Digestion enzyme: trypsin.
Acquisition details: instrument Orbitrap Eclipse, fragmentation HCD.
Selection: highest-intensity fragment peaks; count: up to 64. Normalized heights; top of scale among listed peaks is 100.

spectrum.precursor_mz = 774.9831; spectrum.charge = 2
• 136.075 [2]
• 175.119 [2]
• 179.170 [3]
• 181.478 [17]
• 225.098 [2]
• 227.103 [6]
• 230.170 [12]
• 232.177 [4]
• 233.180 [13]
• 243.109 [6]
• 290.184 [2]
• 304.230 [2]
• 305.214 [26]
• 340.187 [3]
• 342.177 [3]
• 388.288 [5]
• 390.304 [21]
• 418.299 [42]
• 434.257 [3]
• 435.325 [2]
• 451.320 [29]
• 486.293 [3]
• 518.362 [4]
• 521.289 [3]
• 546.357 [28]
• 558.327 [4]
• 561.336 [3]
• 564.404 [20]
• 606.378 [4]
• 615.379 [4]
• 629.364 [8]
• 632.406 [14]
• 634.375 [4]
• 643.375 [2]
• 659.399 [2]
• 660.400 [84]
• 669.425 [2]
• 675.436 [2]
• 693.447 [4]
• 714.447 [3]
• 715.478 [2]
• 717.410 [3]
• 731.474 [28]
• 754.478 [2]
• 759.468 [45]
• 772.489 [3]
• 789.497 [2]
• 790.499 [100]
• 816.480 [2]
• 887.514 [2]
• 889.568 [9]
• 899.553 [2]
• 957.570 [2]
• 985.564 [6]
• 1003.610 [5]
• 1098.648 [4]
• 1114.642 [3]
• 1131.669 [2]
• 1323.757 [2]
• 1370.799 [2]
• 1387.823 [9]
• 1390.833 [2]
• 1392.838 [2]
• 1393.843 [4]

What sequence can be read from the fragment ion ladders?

The precursor m/z of 774.9831 at charge 2+ translates to a neutral mass of 1547.952 Da.

y series | from C-terminus | start H2O + H+ (19.018):
y1 451.320: +432.302 = K(+304.21)
y2 564.404: +113.084 = L/I
y3 693.447: +129.043 = E
y4 790.499: +97.052 = P
y5 889.568: +99.069 = V
y6 1003.610: +114.042 = N
y7 1131.669: +128.059 = Q
What remains between the final y ion and the whole peptide (MH+)? 417.29 = L/I with the terminal +304.21

Reading the b ions from the N-terminus, with a proton (1.007) as the start:
b1 418.299: +417.292 = L/I with the terminal +304.21
b2 546.357: +128.058 = Q
b3 660.400: +114.043 = N
b4 759.468: +99.068 = V
b6 985.564: +226.096 = a gap, perhaps E + P
b7 1098.648: +113.084 = L/I
From the final b ion to the whole peptide (MH+ minus water): 432.30 = K(+304.21)

We match the spectrum to (+304.21)-LQNVPELK(+304.21), calculated mass 1547.953 Da. The mass differences alone cannot distinguish L from I.

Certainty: confident, 99%
Matched peaks:
227.103 → PE internal
243.109 → QN internal
305.214 → whole tag
340.187 → PEL internal
342.177 → QNV internal
390.304 → a1
418.299 → b1
451.320 → y1
518.362 → a2
546.357 → b2
564.404 → y2
632.406 → a3
643.375 → b3-NH3
660.400 → b3
675.436 → y3-H2O
693.447 → y3
731.474 → a4
759.468 → b4
772.489 → y4-H2O
790.499 → y4
889.568 → y5
957.570 → a6
985.564 → b6
1003.610 → y6
1098.648 → b7
1114.642 → y7-NH3
1131.669 → y7